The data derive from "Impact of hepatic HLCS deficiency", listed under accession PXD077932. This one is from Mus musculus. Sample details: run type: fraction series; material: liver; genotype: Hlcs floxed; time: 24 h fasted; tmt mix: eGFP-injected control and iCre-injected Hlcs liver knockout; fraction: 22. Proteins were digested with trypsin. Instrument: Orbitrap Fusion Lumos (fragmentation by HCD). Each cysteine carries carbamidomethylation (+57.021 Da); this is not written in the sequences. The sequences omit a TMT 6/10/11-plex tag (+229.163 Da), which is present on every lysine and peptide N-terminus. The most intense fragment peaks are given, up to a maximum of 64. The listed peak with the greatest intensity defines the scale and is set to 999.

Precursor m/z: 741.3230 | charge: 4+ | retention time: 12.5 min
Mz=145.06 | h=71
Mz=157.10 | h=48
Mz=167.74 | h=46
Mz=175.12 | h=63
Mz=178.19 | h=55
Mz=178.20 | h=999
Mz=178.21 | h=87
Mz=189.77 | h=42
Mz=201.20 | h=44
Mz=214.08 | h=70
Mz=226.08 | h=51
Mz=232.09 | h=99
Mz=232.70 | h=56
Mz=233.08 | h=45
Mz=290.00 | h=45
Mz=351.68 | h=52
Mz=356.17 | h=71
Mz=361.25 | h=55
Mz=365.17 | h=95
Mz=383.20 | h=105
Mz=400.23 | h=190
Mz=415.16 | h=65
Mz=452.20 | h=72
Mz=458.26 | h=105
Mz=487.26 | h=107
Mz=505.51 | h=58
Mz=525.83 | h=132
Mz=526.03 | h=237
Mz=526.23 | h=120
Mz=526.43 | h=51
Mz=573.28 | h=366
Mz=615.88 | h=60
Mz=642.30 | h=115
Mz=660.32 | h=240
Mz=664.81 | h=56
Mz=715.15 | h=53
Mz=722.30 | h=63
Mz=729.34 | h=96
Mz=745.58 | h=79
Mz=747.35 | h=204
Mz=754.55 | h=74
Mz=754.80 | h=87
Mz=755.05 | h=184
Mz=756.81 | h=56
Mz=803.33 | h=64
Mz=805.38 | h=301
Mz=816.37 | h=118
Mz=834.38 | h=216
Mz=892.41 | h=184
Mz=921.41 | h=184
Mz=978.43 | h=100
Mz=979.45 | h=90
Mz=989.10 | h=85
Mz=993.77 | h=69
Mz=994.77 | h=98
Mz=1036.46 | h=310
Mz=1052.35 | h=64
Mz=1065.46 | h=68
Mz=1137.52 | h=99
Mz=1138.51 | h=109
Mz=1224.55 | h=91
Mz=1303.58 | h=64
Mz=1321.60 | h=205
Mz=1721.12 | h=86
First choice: GGGGN(+0.98)SSSSGSGSGSGSGSPSTGSSGSSSSPGAR (0.98)
Monoisotopic mass: 2961.2619 Da; Bond coverage: 18 of 33; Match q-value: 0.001; Protein match: Aspartyl/asparaginyl beta-hydroxylase (Asph, Q8BSY0); Position in protein: 9-42; Taxon: Mus musculus; Measured neutral mass: 2961.263 Da; Order not shown by the fragments: G1-G4, G12-S19, G26-S29, P31-A33
Annotated peaks:
Mz=145.06 | h=71 | ion=int. SG
Mz=157.10 | h=48 | ion=n/a
Mz=167.74 | h=46 | ion=n/a
Mz=175.12 | h=63 | ion=y1
Mz=178.19 | h=55 | ion=n/a
Mz=178.20 | h=999 | ion=n/a
Mz=178.21 | h=87 | ion=n/a
Mz=189.77 | h=42 | ion=n/a
Mz=201.20 | h=44 | ion=n/a
Mz=214.08 | h=70 | ion=int. SSG-18
Mz=226.08 | h=51 | ion=n/a
Mz=232.09 | h=99 | ion=int. SSG
Mz=232.70 | h=56 | ion=n/a
Mz=233.08 | h=45 | ion=n/a
Mz=290.00 | h=45 | ion=n/a
Mz=351.68 | h=52 | ion=n/a
Mz=356.17 | h=71 | ion=n/a
Mz=361.25 | h=55 | ion=n/a
Mz=365.17 | h=95 | ion=n/a
Mz=383.20 | h=105 | ion=y4-17
Mz=400.23 | h=190 | ion=y4
Mz=415.16 | h=65 | ion=n/a
Mz=452.20 | h=72 | ion=n/a
Mz=458.26 | h=105 | ion=b4
Mz=487.26 | h=107 | ion=y5
Mz=505.51 | h=58 | ion=n/a
Mz=525.83 | h=132 | ion=n/a
Mz=526.03 | h=237 | ion=n/a
Mz=526.23 | h=120 | ion=n/a
Mz=526.43 | h=51 | ion=n/a
Mz=573.28 | h=366 | ion=b5
Mz=615.88 | h=60 | ion=n/a
Mz=642.30 | h=115 | ion=b6-18
Mz=660.32 | h=240 | ion=b6
Mz=664.81 | h=56 | ion=n/a
Mz=715.15 | h=53 | ion=n/a
Mz=722.30 | h=63 | ion=n/a
Mz=729.34 | h=96 | ion=b7-18
Mz=745.58 | h=79 | ion=n/a
Mz=747.35 | h=204 | ion=b7
Mz=754.55 | h=74 | ion=n/a
Mz=754.80 | h=87 | ion=n/a
Mz=755.05 | h=184 | ion=n/a
Mz=756.81 | h=56 | ion=n/a
Mz=803.33 | h=64 | ion=n/a
Mz=805.38 | h=301 | ion=y9
Mz=816.37 | h=118 | ion=b8-18
Mz=834.38 | h=216 | ion=b8
Mz=892.41 | h=184 | ion=y10
Mz=921.41 | h=184 | ion=b9
Mz=978.43 | h=100 | ion=b10
Mz=979.45 | h=90 | ion=y11
Mz=989.10 | h=85 | ion=n/a
Mz=993.77 | h=69 | ion=n/a
Mz=994.77 | h=98 | ion=n/a
Mz=1036.46 | h=310 | ion=y12
Mz=1052.35 | h=64 | ion=n/a
Mz=1065.46 | h=68 | ion=b11
Mz=1137.52 | h=99 | ion=y13
Mz=1138.51 | h=109 | ion=y13 isotope
Mz=1224.55 | h=91 | ion=y14
Mz=1303.58 | h=64 | ion=y15-18
Mz=1321.60 | h=205 | ion=y15
Mz=1721.12 | h=86 | ion=n/a